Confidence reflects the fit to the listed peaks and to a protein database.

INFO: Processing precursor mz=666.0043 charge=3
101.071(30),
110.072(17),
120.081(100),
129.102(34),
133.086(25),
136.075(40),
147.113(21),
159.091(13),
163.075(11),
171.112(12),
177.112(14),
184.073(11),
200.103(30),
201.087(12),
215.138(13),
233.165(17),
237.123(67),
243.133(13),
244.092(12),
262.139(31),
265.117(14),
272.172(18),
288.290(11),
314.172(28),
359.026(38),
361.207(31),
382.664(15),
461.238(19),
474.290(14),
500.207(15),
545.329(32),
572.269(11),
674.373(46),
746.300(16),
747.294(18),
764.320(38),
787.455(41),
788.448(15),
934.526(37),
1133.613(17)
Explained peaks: 147.113 [y1], 262.139 [y2], 361.207 [y3], 474.290 [y4], 545.329 [y5], 674.373 [y6], 787.455 [y7], 934.526 [y8], 1133.613 [y10], 265.117 [b2], 764.320 [b7], 129.102 [y1-H2O], 747.294 [b7-NH3], 237.123 [a2], 171.112 [int AV], 200.103 [int QA], 201.087 [int EA], 215.138 [int IE-CO], 243.133 [int IE], 244.092 [int DQ], 314.172 [int IEA], 461.238 [int FIEA], 101.071 [imm. Q], 120.081 [imm. F], 136.075 [imm. Y]
Call: TYDQANAVAQFIEALVDK - 99%
Modifications: none | Explained intensity: 75% | Protein's organism: Drosophila melanogaster | Measured neutral mass: 1994.991 Da

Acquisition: The sample originates from Drosophila melanogaster. Cleavage enzyme: trypsin. The peptide ions were fragmented by HCD; the mass spectrometer was Q Exactive.